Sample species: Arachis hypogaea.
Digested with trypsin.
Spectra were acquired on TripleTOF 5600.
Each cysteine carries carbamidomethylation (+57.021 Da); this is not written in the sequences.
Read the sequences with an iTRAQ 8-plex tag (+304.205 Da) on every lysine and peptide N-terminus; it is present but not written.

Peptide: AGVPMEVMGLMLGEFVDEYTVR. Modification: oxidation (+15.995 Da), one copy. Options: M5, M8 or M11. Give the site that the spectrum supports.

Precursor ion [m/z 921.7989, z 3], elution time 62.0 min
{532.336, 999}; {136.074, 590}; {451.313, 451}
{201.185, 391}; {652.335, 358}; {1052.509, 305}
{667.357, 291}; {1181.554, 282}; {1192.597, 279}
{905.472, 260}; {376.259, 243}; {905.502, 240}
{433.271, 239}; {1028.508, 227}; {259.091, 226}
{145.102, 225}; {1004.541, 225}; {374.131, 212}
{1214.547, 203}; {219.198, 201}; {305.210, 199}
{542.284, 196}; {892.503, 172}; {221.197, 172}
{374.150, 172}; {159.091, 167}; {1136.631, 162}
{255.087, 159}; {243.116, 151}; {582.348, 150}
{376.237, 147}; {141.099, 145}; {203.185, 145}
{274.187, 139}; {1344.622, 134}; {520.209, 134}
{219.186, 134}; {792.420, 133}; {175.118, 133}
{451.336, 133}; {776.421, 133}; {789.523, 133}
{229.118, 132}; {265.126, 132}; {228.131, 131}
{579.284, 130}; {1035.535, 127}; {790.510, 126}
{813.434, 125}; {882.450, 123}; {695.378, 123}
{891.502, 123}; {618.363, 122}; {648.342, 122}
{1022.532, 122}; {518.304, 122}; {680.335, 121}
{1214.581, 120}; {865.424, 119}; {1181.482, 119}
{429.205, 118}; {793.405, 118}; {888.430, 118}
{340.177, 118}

What is seen for b5 at 776.421, b6 at 905.472 and b7 at 1004.541 fits M5 and does not fit M8. The fragment evidence, b6 at 905.472, b7 at 1004.541 and b9 at 1192.597, agrees with M5 but not with M11. The modified site is M5, giving AGVPM(ox)EVMGLMLGEFVDEYTVR.

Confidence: confident, 99%
Fragment ions:
175.118 y1
274.187 y2
1028.508 y8
579.284 y9 2+
1214.581 y10
433.271 b2
532.336 b3
776.421 b5
905.472 b6
1004.541 b7
1192.597 b9
136.074 imm Y